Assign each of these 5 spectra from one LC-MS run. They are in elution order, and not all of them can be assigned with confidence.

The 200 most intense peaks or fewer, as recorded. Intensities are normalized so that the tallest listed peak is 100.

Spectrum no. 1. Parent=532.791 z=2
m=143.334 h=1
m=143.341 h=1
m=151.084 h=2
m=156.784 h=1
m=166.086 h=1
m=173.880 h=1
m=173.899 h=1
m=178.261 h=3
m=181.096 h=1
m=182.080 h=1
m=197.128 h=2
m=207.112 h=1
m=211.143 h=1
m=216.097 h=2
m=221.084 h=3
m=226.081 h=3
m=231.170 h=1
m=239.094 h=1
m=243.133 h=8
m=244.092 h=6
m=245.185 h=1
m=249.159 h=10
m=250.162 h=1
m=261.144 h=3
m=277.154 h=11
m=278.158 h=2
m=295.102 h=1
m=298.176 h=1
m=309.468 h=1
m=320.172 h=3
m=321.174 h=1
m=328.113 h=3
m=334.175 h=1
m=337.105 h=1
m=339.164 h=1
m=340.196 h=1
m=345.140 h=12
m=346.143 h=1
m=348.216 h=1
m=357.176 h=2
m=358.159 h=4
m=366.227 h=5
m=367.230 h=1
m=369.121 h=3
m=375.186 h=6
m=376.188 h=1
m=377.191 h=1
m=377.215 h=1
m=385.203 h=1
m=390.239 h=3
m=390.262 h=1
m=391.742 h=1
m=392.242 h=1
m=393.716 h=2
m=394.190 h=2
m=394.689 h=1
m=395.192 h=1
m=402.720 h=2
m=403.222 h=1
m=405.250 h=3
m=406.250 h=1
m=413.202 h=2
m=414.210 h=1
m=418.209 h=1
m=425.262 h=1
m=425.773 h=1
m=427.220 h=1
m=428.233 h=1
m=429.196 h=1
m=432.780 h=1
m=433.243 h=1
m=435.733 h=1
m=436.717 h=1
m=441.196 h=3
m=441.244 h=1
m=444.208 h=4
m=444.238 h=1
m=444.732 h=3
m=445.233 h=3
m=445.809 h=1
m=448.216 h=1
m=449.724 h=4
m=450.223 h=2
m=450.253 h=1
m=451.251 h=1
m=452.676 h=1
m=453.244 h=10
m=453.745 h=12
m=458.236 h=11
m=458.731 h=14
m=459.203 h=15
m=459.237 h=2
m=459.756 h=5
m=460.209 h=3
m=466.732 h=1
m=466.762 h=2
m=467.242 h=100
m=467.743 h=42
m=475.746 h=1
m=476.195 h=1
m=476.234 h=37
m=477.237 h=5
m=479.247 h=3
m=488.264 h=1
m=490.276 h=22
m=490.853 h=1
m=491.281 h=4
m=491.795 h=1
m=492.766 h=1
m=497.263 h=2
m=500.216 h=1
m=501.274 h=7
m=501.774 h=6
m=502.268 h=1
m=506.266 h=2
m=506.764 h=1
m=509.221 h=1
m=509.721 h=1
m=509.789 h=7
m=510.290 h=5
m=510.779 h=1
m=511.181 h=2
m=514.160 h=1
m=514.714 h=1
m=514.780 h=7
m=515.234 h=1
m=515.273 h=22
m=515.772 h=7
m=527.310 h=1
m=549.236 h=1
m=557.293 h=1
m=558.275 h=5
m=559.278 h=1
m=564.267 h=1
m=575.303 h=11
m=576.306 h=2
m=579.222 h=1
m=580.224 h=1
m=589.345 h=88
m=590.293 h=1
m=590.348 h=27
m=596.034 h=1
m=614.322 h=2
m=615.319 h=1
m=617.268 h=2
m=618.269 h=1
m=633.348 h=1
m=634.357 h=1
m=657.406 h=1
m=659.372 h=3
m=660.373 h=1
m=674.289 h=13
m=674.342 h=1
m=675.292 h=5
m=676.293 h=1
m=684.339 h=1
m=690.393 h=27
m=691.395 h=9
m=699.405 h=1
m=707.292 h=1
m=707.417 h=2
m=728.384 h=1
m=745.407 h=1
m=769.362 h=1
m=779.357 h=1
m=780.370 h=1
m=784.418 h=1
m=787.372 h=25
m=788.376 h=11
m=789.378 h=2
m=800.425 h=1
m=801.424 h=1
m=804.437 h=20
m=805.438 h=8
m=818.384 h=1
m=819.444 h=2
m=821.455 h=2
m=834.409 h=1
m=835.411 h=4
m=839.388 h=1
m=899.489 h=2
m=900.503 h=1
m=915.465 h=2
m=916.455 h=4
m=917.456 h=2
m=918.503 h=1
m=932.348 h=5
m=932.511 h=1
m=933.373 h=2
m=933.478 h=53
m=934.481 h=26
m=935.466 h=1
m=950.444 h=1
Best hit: RYGLVTNEI
Certainty: firm, 99%
What each peak is: 216.097 internal TN; 226.081 internal NE-H2O; 243.133 y2-H2O; 244.092 internal NE; 261.144 y2; 320.172 b2; 321.174 b2 isotope; 334.175 internal YGL; 345.140 internal TNE; 346.143 internal TNE isotope; 357.176 y3-H2O; 358.159 y3-NH3; 375.186 y3; 376.188 y3 isotope; 377.191 b3; 393.716 b7-H2O(2+); 402.720 b7(2+); 403.222 b7(2+) isotope; 433.243 internal YGLV; 444.208 internal VTNE; 458.236 b8-H2O(2+); 458.731 b8-NH3(2+); 459.203 y4-NH3; 460.209 y4-NH3 isotope; 467.242 b8(2+); 467.743 b8(2+) isotope; 476.234 y4; 477.237 y4 isotope; 490.276 b4; 491.281 b4 isotope; 557.293 y5-H2O; 558.275 y5-NH3; 559.278 y5-NH3 isotope; 575.303 y5; 576.306 y5 isotope; 589.345 b5; 590.348 b5 isotope; 690.393 b6; 691.395 b6 isotope; 728.384 y7-NH3; 745.407 y7; 804.437 b7; 805.438 b7 isotope; 915.465 b8-H2O; 916.455 b8-NH3; 917.456 b8-NH3 isotope; 933.478 b8
Apparently also in the isolation window: FPNKQGYVL [z=2] - 231.170 y2; 451.251 y4; 821.455 y7; 835.411 b7; 918.503 y8; 934.481 b8

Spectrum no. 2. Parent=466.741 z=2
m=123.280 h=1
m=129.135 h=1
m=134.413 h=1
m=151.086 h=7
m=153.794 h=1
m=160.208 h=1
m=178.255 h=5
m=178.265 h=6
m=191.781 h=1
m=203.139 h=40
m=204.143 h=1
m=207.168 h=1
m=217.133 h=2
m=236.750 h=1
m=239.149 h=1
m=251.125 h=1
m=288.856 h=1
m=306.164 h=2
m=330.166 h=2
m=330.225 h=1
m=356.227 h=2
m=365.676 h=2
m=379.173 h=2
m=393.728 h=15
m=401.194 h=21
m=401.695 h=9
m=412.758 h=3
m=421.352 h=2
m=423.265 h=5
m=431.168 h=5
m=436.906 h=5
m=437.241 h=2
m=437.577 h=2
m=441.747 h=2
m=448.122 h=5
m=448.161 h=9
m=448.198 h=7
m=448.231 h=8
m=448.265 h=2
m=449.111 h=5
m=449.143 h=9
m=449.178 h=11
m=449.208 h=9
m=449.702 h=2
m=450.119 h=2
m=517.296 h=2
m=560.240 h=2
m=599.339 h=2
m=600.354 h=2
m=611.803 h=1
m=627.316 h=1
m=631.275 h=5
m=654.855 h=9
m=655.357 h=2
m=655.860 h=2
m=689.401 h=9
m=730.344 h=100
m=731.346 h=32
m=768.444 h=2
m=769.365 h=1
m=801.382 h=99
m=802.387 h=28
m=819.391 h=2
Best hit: LPSDM[Oxidation]AVAL
Certainty: firm, 99%
What each peak is: 203.139 y2; 204.143 y2 isotope; 560.240 b5; 631.275 b6; 730.344 b7; 731.346 b7 isotope; 801.382 b8; 802.387 b8 isotope; 819.391 y8

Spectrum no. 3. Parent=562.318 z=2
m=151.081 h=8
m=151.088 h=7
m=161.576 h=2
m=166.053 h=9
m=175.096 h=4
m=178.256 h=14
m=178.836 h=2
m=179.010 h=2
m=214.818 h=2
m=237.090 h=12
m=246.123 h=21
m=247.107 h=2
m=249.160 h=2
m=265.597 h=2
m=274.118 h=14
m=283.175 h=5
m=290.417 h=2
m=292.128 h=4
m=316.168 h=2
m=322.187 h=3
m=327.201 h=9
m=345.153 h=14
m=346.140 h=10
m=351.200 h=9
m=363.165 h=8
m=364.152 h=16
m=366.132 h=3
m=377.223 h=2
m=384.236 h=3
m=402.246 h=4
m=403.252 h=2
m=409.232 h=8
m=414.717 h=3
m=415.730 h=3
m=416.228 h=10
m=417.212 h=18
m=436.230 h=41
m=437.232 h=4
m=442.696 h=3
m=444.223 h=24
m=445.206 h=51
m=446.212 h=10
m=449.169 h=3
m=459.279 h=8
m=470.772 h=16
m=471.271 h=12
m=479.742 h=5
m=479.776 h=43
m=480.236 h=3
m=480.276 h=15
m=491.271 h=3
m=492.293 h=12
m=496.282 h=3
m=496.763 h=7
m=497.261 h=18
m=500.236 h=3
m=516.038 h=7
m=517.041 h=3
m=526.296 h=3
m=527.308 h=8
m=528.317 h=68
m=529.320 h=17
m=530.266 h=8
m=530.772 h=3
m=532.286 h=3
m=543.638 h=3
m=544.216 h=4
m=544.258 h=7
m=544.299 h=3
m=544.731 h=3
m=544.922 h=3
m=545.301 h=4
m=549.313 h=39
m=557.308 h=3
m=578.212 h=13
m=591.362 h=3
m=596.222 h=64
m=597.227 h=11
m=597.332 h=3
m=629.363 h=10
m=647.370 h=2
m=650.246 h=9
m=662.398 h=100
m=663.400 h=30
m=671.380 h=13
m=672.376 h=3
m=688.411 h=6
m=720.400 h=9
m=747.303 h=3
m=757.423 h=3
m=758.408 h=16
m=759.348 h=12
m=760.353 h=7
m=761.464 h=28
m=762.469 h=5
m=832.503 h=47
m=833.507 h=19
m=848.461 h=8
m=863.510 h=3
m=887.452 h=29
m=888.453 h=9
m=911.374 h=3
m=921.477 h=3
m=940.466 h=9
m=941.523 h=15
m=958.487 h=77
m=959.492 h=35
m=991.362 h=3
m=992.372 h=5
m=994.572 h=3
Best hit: QYAVLLNRF
Certainty: firm, 99%
What each peak is: 274.118 b2-H2O; 292.128 b2; 322.187 y2; 345.153 b3-H2O; 346.140 b3-NH3; 363.165 b3; 384.236 internal LNR; 436.230 y3; 437.232 y3 isotope; 444.223 b4-H2O; 445.206 b4-NH3; 446.212 b4-NH3 isotope; 470.772 b8-H2O(2+); 471.271 b8-H2O(2+) isotope; 479.776 b8(2+); 480.276 b8(2+) isotope; 532.286 y4-NH3; 549.313 y4; 557.308 b5-H2O; 662.398 y5; 663.400 y5 isotope; 671.380 b6-NH3; 761.464 y6; 762.469 y6 isotope; 832.503 y7; 833.507 y7 isotope; 941.523 b8-NH3
Apparently also in the isolation window: LYQEVFGRL [z=2] - 492.293 y4; 591.362 y5; 720.400 y6; 848.461 y7

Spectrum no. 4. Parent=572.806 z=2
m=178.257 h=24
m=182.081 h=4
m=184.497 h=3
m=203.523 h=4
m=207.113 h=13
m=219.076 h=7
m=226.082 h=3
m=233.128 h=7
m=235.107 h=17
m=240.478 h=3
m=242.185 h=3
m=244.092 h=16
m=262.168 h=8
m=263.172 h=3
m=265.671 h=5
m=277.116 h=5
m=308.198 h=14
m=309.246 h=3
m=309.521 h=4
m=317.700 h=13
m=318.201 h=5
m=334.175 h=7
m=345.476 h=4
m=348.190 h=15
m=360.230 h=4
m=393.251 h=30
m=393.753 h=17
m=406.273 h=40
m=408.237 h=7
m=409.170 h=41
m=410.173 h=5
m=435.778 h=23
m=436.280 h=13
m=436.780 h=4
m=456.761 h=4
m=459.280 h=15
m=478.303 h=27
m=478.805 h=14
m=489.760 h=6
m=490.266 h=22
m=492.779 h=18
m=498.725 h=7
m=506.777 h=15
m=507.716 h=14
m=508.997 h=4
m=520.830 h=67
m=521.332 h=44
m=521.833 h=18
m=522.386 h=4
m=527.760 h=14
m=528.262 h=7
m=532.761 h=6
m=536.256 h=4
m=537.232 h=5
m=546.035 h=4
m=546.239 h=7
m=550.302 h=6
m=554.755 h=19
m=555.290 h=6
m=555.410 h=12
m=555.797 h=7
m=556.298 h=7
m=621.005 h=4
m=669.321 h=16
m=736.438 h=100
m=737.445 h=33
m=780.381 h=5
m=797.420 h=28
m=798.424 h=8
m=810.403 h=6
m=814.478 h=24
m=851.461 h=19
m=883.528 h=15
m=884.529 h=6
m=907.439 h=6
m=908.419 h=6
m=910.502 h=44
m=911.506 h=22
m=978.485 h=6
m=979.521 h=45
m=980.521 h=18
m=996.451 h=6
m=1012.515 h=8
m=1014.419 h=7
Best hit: AYLKFLDQF
Certainty: firm, 99%
What each peak is: 207.113 a2; 235.107 b2; 277.116 y2-NH3; 348.190 b3; 409.170 y3; 410.173 y3 isotope; 490.266 b8(2+); 669.321 y5; 736.438 b6; 737.445 b6 isotope; 797.420 y6; 798.424 y6 isotope; 851.461 b7; 910.502 y7; 911.506 y7 isotope; 979.521 b8; 980.521 b8 isotope

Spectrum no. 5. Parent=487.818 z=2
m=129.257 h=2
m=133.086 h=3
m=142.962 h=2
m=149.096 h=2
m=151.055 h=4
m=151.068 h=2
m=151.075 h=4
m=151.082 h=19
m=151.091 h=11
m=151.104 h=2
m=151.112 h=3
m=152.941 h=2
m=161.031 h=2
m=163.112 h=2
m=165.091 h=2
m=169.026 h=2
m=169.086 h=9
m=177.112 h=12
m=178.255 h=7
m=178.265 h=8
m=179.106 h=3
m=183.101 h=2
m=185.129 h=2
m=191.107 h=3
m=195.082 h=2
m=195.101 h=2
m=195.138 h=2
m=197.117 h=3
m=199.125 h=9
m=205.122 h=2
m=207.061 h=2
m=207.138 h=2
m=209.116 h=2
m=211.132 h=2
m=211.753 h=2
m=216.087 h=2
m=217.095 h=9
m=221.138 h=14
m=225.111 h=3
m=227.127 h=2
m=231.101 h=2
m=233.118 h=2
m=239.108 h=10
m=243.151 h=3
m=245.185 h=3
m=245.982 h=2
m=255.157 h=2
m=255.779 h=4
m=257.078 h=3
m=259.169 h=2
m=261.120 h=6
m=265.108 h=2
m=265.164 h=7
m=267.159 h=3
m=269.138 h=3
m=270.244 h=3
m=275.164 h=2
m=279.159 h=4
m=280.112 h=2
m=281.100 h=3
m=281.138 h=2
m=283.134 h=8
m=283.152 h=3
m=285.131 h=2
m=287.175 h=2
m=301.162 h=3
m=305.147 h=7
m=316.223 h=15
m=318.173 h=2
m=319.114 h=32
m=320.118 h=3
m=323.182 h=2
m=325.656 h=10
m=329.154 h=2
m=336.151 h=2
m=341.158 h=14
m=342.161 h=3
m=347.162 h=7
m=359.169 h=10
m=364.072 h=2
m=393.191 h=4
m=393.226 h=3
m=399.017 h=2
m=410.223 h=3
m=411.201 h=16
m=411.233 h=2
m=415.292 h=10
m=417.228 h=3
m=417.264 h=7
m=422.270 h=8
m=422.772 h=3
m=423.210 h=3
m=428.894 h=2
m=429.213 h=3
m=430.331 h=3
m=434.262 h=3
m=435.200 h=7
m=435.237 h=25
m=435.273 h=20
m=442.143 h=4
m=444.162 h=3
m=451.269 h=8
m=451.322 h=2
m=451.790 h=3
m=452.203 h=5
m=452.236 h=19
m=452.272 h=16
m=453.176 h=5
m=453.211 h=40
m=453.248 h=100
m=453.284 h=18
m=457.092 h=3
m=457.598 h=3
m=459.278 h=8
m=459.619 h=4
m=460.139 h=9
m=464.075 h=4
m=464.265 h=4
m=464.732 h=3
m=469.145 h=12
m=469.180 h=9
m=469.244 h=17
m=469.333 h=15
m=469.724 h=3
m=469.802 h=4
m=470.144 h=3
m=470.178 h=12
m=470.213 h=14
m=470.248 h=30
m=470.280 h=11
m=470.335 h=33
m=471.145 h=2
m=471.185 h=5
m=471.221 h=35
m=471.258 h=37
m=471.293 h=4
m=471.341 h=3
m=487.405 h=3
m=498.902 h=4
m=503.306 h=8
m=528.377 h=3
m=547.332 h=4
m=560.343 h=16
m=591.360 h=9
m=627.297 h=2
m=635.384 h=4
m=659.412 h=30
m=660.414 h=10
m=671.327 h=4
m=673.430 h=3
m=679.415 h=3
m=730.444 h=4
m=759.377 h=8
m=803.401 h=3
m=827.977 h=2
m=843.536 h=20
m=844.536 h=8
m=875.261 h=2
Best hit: LYGLIVALI
Certainty: fair, 65%
Other possibilities: IYGLIVALL, speculative, 20%; anything else, speculative, 15%
These differ only by I and L, which have the same mass.
What each peak is, taking the likeliest candidate: 245.185 y2; 316.223 y3; 415.292 y4; 528.377 y5; 560.343 b5; 659.412 b6; 660.414 b6 isotope; 730.444 b7; 843.536 b8; 844.536 b8 isotope

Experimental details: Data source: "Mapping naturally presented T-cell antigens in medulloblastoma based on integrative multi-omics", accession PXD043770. Biological source: Homo sapiens. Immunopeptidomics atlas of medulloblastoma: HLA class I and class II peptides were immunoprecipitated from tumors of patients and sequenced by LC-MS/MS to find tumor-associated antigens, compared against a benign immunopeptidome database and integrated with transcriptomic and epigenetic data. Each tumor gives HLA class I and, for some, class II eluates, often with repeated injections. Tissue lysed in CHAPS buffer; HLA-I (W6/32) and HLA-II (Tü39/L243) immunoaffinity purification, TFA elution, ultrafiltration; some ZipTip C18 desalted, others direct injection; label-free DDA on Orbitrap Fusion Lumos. Conditions of this sample: material: brain tumor tissue; clinical group: medulloblastoma; extract: HLA class I immunoprecipitation (W6/32). No protease was added before measurement. Fragment spectra were generated by CID and measured on Orbitrap Fusion Lumos.